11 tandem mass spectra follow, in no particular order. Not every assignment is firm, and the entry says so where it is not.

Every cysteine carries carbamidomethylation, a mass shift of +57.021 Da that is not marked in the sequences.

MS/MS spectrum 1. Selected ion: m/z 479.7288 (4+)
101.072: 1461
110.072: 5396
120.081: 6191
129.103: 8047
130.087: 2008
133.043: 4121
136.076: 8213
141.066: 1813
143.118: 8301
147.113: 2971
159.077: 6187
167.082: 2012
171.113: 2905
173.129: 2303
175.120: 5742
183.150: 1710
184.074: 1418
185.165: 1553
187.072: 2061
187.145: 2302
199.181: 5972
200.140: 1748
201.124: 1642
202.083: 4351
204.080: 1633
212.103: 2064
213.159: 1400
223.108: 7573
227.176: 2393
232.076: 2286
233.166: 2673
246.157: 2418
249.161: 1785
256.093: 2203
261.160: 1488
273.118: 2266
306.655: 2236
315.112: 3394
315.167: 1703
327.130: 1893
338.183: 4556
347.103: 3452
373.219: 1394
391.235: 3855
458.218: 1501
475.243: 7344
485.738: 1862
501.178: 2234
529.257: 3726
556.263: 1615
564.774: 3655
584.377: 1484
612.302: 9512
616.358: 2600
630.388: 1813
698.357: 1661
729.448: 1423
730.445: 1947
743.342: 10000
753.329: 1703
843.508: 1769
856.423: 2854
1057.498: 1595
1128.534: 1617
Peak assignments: y1 at 175.120, y2 at 338.183, y3 at 475.243, y4 at 612.302, y4++ at 306.655, y5 at 743.342, y6 at 856.423, y7++ at 485.738, y8 at 1057.498, y8++ at 529.257, y9 at 1128.534, y9++ at 564.774, b2 at 187.072, b3 at 347.103, y3-NH3 at 458.218, y9-NH3++ at 556.263, b5-H2O at 501.178, a2 at 159.077, internal GI-CO at 143.118, internal GI at 171.113, internal TV-CO at 173.129, internal SN-H2O at 184.074, internal TV at 201.124, internal SN at 202.083, internal AC-CO at 204.080, internal AC at 232.076, internal ASN at 273.118, internal SNI at 315.167, imm H at 110.072, imm C(cam) at 133.043, imm Y at 136.076
Peptide: DACATVGIASNIMHHYR 99%
Theoretical neutral mass: 1914.8829 Da; Error: +1.7 ppm; Taxon: Neurospora crassa; Neutral mass: 1914.886 Da

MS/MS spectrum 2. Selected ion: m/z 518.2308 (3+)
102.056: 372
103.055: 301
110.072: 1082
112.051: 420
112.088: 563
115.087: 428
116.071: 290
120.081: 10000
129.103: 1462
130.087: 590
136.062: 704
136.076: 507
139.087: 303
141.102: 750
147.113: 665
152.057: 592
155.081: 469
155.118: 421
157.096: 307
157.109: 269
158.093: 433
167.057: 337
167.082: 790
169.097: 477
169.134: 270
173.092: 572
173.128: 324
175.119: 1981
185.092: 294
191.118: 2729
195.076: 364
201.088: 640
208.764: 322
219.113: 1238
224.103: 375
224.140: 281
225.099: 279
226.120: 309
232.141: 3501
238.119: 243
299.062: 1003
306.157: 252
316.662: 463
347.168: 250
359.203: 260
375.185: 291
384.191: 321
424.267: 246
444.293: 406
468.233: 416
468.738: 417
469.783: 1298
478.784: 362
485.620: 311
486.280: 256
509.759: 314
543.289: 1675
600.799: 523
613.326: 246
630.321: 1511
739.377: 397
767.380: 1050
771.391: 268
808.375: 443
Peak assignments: y1 at 175.119, y2 at 232.141, y3 at 347.168, y5 at 543.289, y6 at 630.321, y7 at 767.380, y7++ at 384.191, b2 at 219.113, y1-H2O at 157.109, y1-NH3 at 158.093, y7-H2O++ at 375.185, a2 at 191.118, internal AT-H2O at 155.081, internal SP-CO at 157.096, internal SP-H2O at 167.082, internal AT at 173.092, internal SP at 185.092, internal AE at 201.088, internal HS at 225.099, imm E at 102.056, imm H at 110.072, imm R-NH3 at 112.088, imm F at 120.081
Peptide: FAEATS(+79.97)VHSPVDGR 80% / FAEAT(+79.97)SVHSPVDGR 20%
Taxon: Neurospora crassa; Neutral mass: 1551.671 Da

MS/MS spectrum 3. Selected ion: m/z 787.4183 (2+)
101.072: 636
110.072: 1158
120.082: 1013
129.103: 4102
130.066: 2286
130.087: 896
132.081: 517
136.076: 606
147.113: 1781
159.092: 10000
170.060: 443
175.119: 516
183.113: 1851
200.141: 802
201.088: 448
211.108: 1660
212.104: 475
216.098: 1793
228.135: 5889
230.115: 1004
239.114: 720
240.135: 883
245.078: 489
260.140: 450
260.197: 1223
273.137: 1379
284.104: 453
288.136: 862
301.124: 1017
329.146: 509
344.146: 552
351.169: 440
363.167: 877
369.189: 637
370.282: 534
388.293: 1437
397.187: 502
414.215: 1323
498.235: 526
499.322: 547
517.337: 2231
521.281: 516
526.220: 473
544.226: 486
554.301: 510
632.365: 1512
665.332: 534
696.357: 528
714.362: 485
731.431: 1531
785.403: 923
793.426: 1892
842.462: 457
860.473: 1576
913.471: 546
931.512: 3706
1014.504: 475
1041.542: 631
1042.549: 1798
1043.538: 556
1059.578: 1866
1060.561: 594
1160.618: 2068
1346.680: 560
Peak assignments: y1 at 147.113, y2 at 260.197, y3 at 388.293, y4 at 517.337, y5 at 632.365, y6 at 731.431, y7 at 860.473, y8 at 931.512, y9 at 1059.578, y10 at 1160.618, b2 at 228.135, b3 at 414.215, b6 at 714.362, y1-H2O at 129.103, y1-NH3 at 130.087, y3-H2O at 370.282, y4-H2O at 499.322, y7-H2O at 842.462, y9-NH3 at 1042.549, y9-H2O++ at 521.281, y11-NH3++ at 665.332, b2-NH3 at 211.108, b3-NH3 at 397.187, b4-NH3 at 498.235, b6-H2O at 696.357, a2 at 200.141, internal AE at 201.088, internal TQ-H2O at 212.104, internal TQ at 230.115, internal DE at 245.078, internal WT-CO at 260.140, internal WT at 288.136, internal QAE at 329.146, internal EVD at 344.146, imm Q at 101.072, imm W at 159.092
Peptide: LNWTQAEVDEKLK 99%
Theoretical neutral mass: 1572.8148 Da; Error: +4.6 ppm; Taxon: Neurospora crassa; Neutral mass: 1572.822 Da

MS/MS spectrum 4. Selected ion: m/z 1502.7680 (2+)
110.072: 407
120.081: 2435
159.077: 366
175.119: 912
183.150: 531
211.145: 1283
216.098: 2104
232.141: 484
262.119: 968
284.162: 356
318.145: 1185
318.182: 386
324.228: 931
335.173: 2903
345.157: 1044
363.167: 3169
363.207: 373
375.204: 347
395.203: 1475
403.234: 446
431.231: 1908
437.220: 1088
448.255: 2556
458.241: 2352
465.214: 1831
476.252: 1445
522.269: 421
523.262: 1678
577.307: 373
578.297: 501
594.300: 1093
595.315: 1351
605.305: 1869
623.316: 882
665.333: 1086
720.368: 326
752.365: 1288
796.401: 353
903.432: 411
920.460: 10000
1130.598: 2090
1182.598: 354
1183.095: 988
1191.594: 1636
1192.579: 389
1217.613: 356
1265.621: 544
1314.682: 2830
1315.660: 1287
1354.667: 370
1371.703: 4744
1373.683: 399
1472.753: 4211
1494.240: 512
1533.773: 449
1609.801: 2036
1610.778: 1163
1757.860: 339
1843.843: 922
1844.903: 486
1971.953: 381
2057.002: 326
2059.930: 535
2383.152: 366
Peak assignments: y1 at 175.119, y2 at 232.141, y3 at 395.203, y5 at 523.262, y6 at 594.300, y7 at 665.333, y8 at 752.365, y10 at 920.460, y12 at 1130.598, y13 at 1217.613, y14 at 1314.682, y15 at 1371.703, y16 at 1472.753, y17 at 1609.801, y20 at 1971.953, b2 at 159.077, b3 at 216.098, b4 at 363.167, b5 at 476.252, b6 at 623.316, b7 at 720.368, y10-NH3 at 903.432, y15-NH3 at 1354.667, y17-H2O++ at 796.401, y24-H2O++ at 1182.598, y24-NH3++ at 1183.095, b4-H2O at 345.157, b5-H2O at 458.241, b6-H2O at 605.305, a4 at 335.173, a5 at 448.255, prec-NH3++ at 1494.240, internal PI-CO at 183.150, internal PI at 211.145, internal GGF at 262.119, internal GFL at 318.182, internal PIL at 324.228, internal GGFL at 375.204, imm H at 110.072, imm F at 120.081
Peptide: TGGFLFPILSQSFHTGPSPIPASAAGAYGR 99%
Theoretical neutral mass: 3003.5243 Da; Error: -0.9 ppm; Taxon: Neurospora crassa; Neutral mass: 3003.521 Da

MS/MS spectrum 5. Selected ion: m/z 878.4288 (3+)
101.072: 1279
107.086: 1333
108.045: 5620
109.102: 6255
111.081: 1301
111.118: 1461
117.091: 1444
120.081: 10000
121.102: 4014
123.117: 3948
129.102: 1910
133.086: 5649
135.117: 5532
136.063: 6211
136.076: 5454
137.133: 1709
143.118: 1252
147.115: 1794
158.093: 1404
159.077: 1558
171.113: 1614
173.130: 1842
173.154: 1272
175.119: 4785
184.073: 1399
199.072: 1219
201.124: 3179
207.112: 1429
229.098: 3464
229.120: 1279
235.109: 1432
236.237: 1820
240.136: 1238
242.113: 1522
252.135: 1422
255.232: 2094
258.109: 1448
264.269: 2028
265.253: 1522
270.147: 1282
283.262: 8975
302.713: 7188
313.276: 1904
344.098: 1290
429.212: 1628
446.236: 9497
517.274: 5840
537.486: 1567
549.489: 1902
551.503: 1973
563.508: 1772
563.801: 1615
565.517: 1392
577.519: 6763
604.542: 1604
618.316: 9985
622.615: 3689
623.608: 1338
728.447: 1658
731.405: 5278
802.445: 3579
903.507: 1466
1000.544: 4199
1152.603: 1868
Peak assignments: y1 at 175.119, y4 at 446.236, y5 at 517.274, y6 at 618.316, y7 at 731.405, y8 at 802.445, y10 at 1000.544, b2 at 235.109, y1-NH3 at 158.093, y4-NH3 at 429.212, a2 at 207.112, internal PTA-H2O at 252.135, internal PTA at 270.147, imm F at 120.081
Peptide: FSIDTSVSAVTSAVTS(+79.97)PTALTAPSSR 50% / FSIDTSVSAVTSAVT(+79.97)SPTALTAPSSR 10% / FSIDTS(+79.97)VSAVTSAVTSPTALTAPSSR 5% / FSIDTSVS(+79.97)AVTSAVTSPTALTAPSSR 5% / anything else 30%
Neutral mass: 2632.265 Da

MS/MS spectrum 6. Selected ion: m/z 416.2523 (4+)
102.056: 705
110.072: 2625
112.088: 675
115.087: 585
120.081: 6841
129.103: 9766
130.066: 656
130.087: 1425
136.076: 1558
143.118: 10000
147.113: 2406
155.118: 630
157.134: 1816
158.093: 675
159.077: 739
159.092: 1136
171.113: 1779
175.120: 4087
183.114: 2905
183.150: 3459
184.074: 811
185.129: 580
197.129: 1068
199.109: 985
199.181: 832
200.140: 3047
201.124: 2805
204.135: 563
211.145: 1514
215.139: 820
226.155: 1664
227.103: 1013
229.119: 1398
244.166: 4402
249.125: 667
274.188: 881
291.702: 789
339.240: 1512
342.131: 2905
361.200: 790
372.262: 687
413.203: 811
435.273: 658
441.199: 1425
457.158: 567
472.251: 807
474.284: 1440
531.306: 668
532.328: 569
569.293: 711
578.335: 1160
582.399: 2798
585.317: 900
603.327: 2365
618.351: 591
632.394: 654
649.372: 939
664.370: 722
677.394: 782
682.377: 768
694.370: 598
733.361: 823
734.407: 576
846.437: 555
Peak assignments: y1 at 147.113, y2 at 244.166, y3 at 372.262, y5 at 582.399, y5++ at 291.702, y11++ at 632.394, b2 at 171.113, y1-H2O at 129.103, y1-NH3 at 130.087, y2-H2O at 226.155, a2 at 143.118, internal KIP at 339.240, internal DPE at 342.131, internal PEDV at 441.199, internal DPED at 457.158, internal PEDVK at 569.293, internal PEDVKI at 682.377, imm E at 102.056
Peptide: GILDPEDVKIPLKPK 90%
Theoretical neutral mass: 1660.9764 Da; Error: +2.2 ppm; Taxon: Neurospora crassa; Neutral mass: 1660.980 Da

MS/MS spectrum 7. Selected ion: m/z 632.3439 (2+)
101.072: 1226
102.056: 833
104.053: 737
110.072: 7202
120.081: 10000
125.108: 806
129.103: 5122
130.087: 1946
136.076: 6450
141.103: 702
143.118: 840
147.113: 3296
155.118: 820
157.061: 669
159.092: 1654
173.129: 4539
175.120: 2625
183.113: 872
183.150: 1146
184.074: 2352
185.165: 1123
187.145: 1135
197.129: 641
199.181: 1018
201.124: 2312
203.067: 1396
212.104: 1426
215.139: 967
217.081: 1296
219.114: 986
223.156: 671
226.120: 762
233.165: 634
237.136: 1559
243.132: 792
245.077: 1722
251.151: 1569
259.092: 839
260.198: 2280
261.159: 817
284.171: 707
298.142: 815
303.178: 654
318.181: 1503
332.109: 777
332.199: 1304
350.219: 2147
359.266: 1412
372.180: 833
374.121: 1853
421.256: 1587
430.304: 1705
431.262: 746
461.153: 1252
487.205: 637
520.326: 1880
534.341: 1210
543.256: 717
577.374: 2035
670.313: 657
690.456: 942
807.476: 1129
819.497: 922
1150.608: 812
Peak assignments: y1 at 147.113, y2 at 260.198, y3 at 359.266, y4 at 430.304, y5 at 577.374, y6 at 690.456, y7 at 819.497, y10 at 1150.608, b2 at 201.124, y1-H2O at 129.103, y1-NH3 at 130.087, b2-H2O at 183.113, b3-H2O at 298.142, a2 at 173.129, internal FAV at 318.181, internal SDE at 332.109, internal IFA at 332.199, internal EEI at 372.180, internal DEE at 374.121, internal SDEE at 461.153, internal DEEI at 487.205, imm E at 102.056, imm F at 120.081
Peptide: LSDEEIFAVIK 99%
Theoretical neutral mass: 1262.6758 Da; Error: -2.0 ppm; Taxon: Neurospora crassa; Neutral mass: 1262.673 Da

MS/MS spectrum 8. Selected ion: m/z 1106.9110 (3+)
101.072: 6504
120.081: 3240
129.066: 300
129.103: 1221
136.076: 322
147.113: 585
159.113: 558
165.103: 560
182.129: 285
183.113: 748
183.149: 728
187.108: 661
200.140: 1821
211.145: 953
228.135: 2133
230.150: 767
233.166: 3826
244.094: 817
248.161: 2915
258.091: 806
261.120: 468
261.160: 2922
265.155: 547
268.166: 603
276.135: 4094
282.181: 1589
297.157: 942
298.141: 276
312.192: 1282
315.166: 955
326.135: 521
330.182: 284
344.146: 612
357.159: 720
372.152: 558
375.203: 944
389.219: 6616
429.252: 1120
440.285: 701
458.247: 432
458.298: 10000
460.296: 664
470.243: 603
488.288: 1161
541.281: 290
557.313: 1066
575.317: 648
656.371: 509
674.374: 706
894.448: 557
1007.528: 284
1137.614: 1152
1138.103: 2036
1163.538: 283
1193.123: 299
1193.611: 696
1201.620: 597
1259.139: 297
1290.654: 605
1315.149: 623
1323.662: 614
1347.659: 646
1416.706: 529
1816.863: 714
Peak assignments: y1 at 147.113, y2 at 248.161, y4 at 458.298, y8 at 894.448, y9 at 1007.528, y10 at 1193.611, y11 at 1290.654, y20++ at 1137.614, y21++ at 1201.620, y22++ at 1259.139, b2 at 261.160, b3 at 389.219, b4 at 488.288, b5 at 575.317, b6 at 674.374, y1-H2O at 129.103, y2-H2O at 230.150, y4-H2O at 440.285, y21-NH3++ at 1193.123, b5-H2O at 557.313, b6-H2O at 656.371, a2 at 233.166, internal VS-CO at 159.113, internal PL-CO at 183.149, internal VS at 187.108, internal QV-CO at 200.140, internal PL at 211.145, internal QV at 228.135, internal QD at 244.094, internal PC at 258.091, internal FQ at 276.135, internal QVS-H2O at 297.157, internal PLT at 312.192, internal QVS at 315.166, internal PCV at 357.159, internal QDQ at 372.152, internal FQV at 375.203, internal PCVL at 470.243, internal PCVLA at 541.281, imm Q at 101.072, imm F at 120.081, imm Y at 136.076
Peptide: LFQVSVQDQPCVLALSSRPWLGYTDPLTK 99%
Theoretical neutral mass: 3317.7118 Da; Error: -0.2 ppm; Neutral mass: 3317.711 Da

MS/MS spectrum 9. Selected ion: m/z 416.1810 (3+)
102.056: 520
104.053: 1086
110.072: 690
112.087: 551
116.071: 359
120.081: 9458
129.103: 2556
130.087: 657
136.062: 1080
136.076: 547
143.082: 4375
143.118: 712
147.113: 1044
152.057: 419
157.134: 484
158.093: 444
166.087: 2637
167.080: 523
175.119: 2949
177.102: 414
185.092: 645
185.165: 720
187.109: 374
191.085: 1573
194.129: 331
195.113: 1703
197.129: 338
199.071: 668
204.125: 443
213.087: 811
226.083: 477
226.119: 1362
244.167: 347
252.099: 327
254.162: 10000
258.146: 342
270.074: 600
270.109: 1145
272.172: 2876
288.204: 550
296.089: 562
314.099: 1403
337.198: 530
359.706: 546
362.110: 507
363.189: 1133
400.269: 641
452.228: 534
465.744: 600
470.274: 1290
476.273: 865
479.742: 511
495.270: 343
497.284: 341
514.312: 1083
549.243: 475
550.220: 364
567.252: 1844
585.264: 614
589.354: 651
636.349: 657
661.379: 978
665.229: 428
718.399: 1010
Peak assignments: y1 at 175.119, y2 at 272.172, y3 at 400.269, y4 at 514.312, y5 at 661.379, y6 at 718.399, y6++ at 359.706, y1-NH3 at 158.093, y2-H2O at 254.162, y4-NH3 at 497.284, y8-H3PO4++ at 465.744, a2 at 191.085, imm E at 102.056, imm M at 104.053, imm R-NH3 at 112.087, imm F at 120.081
Peptide: SMT(+79.97)EGFNKPR 85% / S(+79.97)MTEGFNKPR 10%
Theoretical neutral mass: 1245.5213 Da; Error: -0.1 ppm; Taxon: Neurospora crassa; Neutral mass: 1245.521 Da

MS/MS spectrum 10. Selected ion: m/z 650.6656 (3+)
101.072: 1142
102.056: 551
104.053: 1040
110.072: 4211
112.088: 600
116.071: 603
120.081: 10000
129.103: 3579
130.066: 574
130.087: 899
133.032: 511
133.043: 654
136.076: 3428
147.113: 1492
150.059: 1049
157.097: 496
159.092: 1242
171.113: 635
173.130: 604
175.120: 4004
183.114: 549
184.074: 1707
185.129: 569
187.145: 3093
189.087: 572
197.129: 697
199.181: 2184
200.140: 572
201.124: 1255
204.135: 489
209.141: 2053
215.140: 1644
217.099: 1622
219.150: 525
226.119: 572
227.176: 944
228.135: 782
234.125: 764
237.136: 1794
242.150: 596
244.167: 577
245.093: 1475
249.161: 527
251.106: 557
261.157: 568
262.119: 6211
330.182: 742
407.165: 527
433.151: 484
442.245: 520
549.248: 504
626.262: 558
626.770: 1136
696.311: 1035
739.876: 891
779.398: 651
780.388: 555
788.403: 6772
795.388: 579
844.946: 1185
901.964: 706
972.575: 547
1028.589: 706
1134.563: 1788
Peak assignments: y1 at 175.120, y4 at 549.248, y5 at 696.311, y6 at 795.388, y9 at 1134.563, y12++ at 739.876, y13++ at 788.403, y14++ at 844.946, y15++ at 901.964, b2 at 262.119, y3-NH3 at 433.151, y13-H2O++ at 779.398, b2-NH3 at 245.093, a2 at 234.125, internal ST at 189.087, internal NL-CO at 200.140, internal NL at 228.135, internal PSTR at 442.245, imm E at 102.056, imm R-NH3 at 112.088, imm F at 120.081, imm C(cam) at 133.043
Peptide: FNLPSTRPEIVFVCDR 99%
Theoretical neutral mass: 1948.9829 Da; Error: -4.1 ppm; Taxon: Neurospora crassa; Neutral mass: 1948.975 Da

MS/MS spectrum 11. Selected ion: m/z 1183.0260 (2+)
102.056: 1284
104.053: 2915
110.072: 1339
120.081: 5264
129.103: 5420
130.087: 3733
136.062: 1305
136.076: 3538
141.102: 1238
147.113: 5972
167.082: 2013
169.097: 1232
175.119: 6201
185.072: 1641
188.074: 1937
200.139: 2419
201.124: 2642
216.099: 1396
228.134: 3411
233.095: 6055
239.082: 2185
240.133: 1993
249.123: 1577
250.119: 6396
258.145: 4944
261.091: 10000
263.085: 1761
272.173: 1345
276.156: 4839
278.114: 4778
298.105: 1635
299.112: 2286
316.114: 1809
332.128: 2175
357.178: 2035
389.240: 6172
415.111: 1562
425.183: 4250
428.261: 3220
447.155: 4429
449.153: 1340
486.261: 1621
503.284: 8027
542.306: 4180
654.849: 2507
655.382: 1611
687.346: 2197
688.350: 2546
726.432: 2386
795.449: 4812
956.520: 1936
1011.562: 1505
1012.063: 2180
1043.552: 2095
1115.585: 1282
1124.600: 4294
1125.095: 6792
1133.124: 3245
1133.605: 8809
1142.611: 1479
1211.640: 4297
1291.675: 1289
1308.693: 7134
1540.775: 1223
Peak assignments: y1 at 175.119, y4 at 428.261, y5 at 542.306, y6 at 655.382, y7 at 726.432, y9 at 956.520, y10 at 1043.552, y12 at 1211.640, y13 at 1308.693, y13++ at 654.849, b2 at 278.114, b3 at 425.183, y13-NH3 at 1291.675, y15-H3PO4 at 1540.775, b2-NH3 at 261.091, a2 at 250.119, internal PAST at 357.178, imm E at 102.056, imm F at 120.081, imm Y at 136.076
Peptide: NYFTNSYS(+79.97)PPASTEAINGPVR 85% / NYFTNS(+79.97)YSPPASTEAINGPVR 10%
Theoretical neutral mass: 2364.0424 Da; Error: -2.1 ppm; Taxon: Neurospora crassa; Neutral mass: 2364.037 Da

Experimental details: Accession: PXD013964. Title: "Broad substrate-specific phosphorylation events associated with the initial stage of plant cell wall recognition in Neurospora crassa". The specimen is from Neurospora crassa. The digest was prepared with trypsin. Acquired on Q Exactive.